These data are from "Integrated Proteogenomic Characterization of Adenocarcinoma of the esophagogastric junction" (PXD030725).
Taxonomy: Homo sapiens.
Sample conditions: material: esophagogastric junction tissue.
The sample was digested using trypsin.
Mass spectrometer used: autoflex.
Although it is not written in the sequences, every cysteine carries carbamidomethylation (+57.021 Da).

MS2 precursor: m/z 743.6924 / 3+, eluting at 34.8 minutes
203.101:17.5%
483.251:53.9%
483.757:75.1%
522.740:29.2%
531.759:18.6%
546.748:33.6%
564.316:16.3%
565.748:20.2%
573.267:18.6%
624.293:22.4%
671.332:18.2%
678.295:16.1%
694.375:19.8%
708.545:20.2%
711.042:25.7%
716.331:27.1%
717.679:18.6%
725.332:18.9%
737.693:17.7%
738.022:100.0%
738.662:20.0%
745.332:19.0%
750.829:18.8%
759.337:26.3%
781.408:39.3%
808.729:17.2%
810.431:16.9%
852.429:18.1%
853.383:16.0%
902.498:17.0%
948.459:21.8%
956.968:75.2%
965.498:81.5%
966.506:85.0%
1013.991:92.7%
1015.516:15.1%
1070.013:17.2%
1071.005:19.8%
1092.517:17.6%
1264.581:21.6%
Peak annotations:
694.375,y6
781.408,y7
965.498,y9
483.251,y9 2+
956.968,y18 2+
1013.991,y19 2+
203.101,b2
546.748,b10 2+
1264.581,b12
948.459,y18-NH3 2+
573.267,b11-H2O 2+
716.331,b14-NH3 2+
759.337,b15-H2O 2+
737.693,parent-H2O 3+
738.022,parent-NH3 3+
966.506,y9 13C
Leading candidate: TTNPDVHPTEATPSSTFTGIR
Chance of being right: 90%
Chemical formula: C95H149N27O35; Error: -7.0 ppm; Intensity explained: 59%; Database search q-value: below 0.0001; Species: Homo sapiens; Measured neutral mass: 2228.055 Da